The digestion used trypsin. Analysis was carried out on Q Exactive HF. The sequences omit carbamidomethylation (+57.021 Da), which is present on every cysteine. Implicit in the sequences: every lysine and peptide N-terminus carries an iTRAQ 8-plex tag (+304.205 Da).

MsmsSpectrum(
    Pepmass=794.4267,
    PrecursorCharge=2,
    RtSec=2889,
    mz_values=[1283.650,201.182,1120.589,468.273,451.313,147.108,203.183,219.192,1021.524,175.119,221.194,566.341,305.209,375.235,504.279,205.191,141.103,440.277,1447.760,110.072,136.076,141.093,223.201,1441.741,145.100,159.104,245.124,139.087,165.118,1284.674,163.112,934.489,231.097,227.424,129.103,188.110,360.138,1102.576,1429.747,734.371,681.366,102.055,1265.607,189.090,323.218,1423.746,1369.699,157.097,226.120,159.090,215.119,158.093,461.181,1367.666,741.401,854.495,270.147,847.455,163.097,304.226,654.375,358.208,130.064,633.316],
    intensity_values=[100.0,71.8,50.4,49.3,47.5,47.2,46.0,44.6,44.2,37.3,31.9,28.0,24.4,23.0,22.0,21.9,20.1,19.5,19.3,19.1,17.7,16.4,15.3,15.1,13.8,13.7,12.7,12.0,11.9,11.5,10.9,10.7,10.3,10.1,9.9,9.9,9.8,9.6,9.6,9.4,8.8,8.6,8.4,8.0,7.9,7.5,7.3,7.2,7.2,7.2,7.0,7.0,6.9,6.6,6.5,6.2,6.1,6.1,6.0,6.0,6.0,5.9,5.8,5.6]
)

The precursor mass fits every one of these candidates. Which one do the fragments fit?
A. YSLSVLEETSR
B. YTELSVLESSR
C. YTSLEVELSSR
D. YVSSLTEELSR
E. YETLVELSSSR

D (YVSSLTEELSR).

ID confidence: high, 99%
Annotated peaks: 1120.589 y10+ | 468.273 b1+ | 1021.524 y9+ | 175.119 y1+ | 375.235 y3+ | 504.279 y4+ | 440.277 a1+ | 136.076 immonium Y | 245.124 y2-NH3+ | 934.489 y8+ | 360.138 int. TEE | 1102.576 y10-H2O+ | 734.371 y6+ | 102.055 immonium E | 158.093 y1-NH3+ | 741.401 b4+ | 854.495 b5+ | 847.455 y7+ | 654.375 b3+ | 358.208 y3-NH3+ | 633.316 y5+